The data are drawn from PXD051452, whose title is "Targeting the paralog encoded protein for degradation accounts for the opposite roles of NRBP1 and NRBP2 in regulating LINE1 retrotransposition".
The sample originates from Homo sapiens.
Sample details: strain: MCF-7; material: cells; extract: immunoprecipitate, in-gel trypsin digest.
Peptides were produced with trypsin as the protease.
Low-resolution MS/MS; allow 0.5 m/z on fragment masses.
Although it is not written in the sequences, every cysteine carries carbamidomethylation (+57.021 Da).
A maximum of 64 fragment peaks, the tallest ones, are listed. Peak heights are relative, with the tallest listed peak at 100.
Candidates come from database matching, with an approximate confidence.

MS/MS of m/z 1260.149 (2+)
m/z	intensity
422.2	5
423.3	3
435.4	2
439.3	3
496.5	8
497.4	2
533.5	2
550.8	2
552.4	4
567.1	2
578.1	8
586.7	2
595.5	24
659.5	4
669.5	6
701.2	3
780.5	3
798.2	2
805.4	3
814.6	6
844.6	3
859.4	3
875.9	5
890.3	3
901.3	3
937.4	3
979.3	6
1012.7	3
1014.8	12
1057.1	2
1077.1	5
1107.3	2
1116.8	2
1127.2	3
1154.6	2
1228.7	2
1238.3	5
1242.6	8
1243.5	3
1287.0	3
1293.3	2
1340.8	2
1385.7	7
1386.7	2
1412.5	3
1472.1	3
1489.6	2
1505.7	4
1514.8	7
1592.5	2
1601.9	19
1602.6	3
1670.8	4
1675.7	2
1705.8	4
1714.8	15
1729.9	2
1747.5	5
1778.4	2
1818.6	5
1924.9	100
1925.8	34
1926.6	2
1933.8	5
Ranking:
  [+26.0157]-QGLNGVPILSEEELSLLDEFYK (fairly confident)
PTMs: an acetaldehyde adduct on the N-terminus
Monoisotopic mass: 2518.2843 Da
Bond coverage: 10 of 21
Protein: Caprin-1 (CAPRIN1, Q14444)
Taxon: Homo sapiens
Observed mass: 2518.283 Da
Peak identities: [(422.2, "b(4)-NH3+"), (496.5, "b(5)+"), (497.4, "b(5)+ isotope"), (578.1, "b(6)-NH3+"), (595.5, "b(6)+"), (701.2, "y(5)+"), (805.4, "b(8)+"), (814.6, "y(6)+"), (1012.7, "y(17)++"), (1014.8, "y(8)+"), (1116.8, "b(11)-H2O+"), (1154.6, "y(20)++"), (1385.7, "y(11)+"), (1386.7, "y(11)+ isotope"), (1505.7, "b(14)+"), (1514.8, "y(12)+"), (1601.9, "y(13)+"), (1705.8, "b(16)+"), (1714.8, "y(14)+"), (1924.9, "y(16)+"), (1925.8, "y(16)+ isotope")]